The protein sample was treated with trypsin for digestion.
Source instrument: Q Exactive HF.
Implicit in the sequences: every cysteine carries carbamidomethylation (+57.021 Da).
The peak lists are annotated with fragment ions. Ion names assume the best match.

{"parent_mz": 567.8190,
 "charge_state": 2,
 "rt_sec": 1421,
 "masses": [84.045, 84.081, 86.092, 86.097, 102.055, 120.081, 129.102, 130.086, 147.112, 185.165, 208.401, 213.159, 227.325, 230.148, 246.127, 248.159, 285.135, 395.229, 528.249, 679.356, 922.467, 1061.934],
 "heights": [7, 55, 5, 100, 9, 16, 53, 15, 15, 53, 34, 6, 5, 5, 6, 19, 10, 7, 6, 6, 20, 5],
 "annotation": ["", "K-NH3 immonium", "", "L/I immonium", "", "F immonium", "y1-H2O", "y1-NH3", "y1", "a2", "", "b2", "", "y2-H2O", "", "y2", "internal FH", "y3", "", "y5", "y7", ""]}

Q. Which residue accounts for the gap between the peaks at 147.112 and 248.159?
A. The peaks are 101.047 apart, matching threonine (T) with residue mass 101.048.

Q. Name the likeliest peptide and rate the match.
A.
1) VLDKFHFTK (prob. 99%)

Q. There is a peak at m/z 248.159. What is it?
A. At m/z 248.159 the ion is y2, which denotes the last 2 residues (TK), charge 1+.

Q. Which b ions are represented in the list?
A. b2.

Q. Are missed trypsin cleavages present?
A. 1, after K4.

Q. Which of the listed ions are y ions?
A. y1, y2, y3, y5 and y7.